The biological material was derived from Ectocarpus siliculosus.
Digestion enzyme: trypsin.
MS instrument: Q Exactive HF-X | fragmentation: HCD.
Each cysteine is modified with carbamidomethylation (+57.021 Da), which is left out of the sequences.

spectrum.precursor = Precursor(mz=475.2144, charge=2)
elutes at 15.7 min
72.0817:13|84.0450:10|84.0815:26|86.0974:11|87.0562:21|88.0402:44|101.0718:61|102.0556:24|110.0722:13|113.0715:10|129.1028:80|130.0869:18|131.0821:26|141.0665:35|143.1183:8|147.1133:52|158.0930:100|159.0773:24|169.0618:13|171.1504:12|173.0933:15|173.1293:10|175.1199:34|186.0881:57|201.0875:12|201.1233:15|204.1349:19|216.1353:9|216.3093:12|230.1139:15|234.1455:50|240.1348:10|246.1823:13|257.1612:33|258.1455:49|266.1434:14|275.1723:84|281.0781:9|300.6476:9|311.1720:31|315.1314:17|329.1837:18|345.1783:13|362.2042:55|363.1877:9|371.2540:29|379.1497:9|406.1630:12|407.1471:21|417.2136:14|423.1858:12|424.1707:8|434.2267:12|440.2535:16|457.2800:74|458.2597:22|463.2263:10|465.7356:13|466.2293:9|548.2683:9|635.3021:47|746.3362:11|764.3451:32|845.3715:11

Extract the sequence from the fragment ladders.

With m/z 475.2144 and charge 2+, the precursor has a neutral mass of 948.414 Da.

y-ion series, C-terminus onward, starting at 19.018 (water plus a proton):
y1 147.1133: +128.0955 = K
y2 234.1455: +87.0322 = S
y3 363.1877: +129.0422 = E
y4 434.2267: +71.0390 = A
y5 548.2683: +114.0416 = N
y6 635.3021: +87.0338 = S
y7 764.3451: +129.0430 = E
Remainder from the last y ion to MH+: 185.08 = a gap that could be A + N, or G + Q

The b series is read from the N-terminus and starts from a proton (1.007):
b2 186.0881: +185.0808 = a gap that could be A + N, or G + Q
b3 315.1314: +129.0433 = E

Together the steps give [185.0808 Da]ESNAESK, with each open stretch written as its mass.

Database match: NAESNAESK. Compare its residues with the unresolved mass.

185.0808: NA, 185.080 by calculation
Its calculated mass is 948.415 Da, and the precursor gives 948.414.

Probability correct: 99%
What each peak is: 84.0450 = imm(E-H2O), 84.0815 = imm(K-NH3), 87.0562 = a1, 102.0556 = imm(E), 129.1028 = y1-H2O, 130.0869 = y1-NH3, 147.1133 = y1, 158.0930 = a2, 169.0618 = b2-NH3, 186.0881 = b2, 216.1353 = y2-H2O, 234.1455 = y2, 315.1314 = b3, 345.1783 = y3-H2O, 363.1877 = y3, 434.2267 = y4, 548.2683 = y5, 635.3021 = y6, 746.3362 = y7-H2O, 764.3451 = y7